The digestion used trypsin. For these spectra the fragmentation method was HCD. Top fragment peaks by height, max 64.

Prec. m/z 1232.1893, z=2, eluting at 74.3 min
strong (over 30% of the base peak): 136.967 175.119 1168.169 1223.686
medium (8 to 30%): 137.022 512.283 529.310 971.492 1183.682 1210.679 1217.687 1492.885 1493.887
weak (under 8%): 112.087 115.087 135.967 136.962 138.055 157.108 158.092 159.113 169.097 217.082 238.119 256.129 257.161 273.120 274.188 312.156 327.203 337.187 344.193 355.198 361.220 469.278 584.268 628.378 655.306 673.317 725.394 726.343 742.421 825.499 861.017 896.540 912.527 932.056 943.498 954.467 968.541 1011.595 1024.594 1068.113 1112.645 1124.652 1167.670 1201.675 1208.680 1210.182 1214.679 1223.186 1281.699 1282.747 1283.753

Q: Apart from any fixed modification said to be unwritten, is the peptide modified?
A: No, nothing to report.

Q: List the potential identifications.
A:
1. ESLSGQAAARPLVATVGLNVPASVR: near certain, 99%

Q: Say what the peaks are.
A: y1 at 175.119 | y2 at 274.188 | y3 at 361.220 | y5 at 529.310 | y6 at 628.378 | y7 at 742.421 | y9 at 912.527 | y10 at 1011.595 | y11 at 1112.645 | y12 at 1183.682 | y13 at 1282.747 | y15 at 1492.885 | y24++ at 1167.670 | b2 at 217.082 | b7 at 673.317 | b10 at 971.492 | y1-H2O at 157.108 | y1-NH3 at 158.092 | y2-NH3 at 257.161 | y3-NH3 at 344.193 | y5-NH3 at 512.283 | y7-NH3 at 725.394 | b3-H2O at 312.156 | b6-H2O at 584.268 | b7-H2O at 655.306 | b8-H2O at 726.343 | b10-NH3 at 954.467 | a10 at 943.498 | parent-H2O++ at 1223.186 | parent-NH3++ at 1223.686 | internal-PA at 169.097 | internal-PAS-H2O at 238.119 | internal-PAS at 256.129 | internal-SGQ at 273.120 | internal-LNV at 327.203 | internal-VPAS at 355.198 | imm. R-NH3 at 112.087 | y13 M+1 at 1283.753 | y15 M+1 at 1493.887

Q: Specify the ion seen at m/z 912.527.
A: The signal at m/z 912.527 is annotated y9: the last 9 residues (GLNVPASVR), charge 1+.

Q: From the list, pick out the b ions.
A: b2, b7 and b10.